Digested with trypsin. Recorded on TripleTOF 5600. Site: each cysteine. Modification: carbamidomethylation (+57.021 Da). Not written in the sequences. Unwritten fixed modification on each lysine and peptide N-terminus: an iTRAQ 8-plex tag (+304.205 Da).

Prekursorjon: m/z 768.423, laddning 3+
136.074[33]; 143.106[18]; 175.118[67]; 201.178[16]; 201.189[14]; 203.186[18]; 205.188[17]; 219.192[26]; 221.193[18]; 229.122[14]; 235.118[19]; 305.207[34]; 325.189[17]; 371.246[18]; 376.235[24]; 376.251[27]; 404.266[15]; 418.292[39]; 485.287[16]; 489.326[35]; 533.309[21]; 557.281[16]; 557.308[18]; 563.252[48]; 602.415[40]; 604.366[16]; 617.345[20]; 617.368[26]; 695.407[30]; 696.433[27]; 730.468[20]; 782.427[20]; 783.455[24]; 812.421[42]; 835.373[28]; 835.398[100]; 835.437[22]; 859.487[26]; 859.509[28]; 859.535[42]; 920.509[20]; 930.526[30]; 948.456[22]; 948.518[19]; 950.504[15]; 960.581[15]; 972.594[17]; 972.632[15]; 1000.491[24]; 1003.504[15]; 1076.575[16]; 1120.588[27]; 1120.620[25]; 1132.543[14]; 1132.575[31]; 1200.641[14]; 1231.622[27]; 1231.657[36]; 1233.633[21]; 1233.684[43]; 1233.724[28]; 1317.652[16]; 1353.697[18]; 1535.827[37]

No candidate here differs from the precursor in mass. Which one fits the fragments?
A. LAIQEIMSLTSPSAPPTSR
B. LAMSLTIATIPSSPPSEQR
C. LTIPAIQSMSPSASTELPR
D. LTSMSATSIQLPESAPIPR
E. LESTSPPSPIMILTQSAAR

A = LAIQEIMSLTSPSAPPTSR. b and y ions matched: 10 for A, 3 for B, 2 for C, 2 for D and 5 for E.

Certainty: 0.99
Assigned peaks: y1 = 175.12; b1 = 418.29; b2 = 489.33; y5 = 557.31; b3 = 602.42; b4 = 730.47; y8 = 812.42; b5 = 859.51; b6 = 972.59; y10 = 1000.49